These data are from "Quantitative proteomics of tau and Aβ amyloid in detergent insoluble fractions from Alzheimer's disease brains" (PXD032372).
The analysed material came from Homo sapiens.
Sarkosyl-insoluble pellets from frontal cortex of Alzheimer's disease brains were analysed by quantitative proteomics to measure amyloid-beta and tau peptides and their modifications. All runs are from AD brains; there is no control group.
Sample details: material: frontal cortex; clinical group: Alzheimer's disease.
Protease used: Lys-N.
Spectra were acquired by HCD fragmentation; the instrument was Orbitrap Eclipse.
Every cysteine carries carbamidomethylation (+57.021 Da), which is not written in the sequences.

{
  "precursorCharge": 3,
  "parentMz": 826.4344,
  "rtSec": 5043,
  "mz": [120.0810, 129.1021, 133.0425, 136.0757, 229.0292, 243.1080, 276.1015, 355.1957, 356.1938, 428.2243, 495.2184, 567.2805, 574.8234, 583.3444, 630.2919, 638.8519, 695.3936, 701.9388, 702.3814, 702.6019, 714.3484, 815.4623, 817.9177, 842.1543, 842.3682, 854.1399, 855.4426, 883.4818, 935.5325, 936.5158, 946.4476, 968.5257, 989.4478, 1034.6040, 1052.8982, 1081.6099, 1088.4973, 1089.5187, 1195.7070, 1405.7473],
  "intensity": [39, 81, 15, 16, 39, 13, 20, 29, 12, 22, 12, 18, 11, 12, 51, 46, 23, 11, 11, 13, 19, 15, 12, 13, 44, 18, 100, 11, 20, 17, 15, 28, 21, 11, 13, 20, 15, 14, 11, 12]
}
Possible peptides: {"KIDTHNIIVNQLVFPDPEKPC": "fairly high"}
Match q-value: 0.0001
Species: Homo sapiens
Assigned peaks: 630.2919 y(5), 638.8519 b(11) 2+, 842.3682 y(7), 120.0810 imm F, 355.1957 int PEK, 695.3936 b(12) 2+, 989.4478 y(8), 276.1015 y(2), 935.5325 b(8), 133.0425 imm C(cam), 1088.4973 y(9), 495.2184 y(8) 2+, 356.1938 int NQL, 1034.6040 b(9), 574.8234 b(10) 2+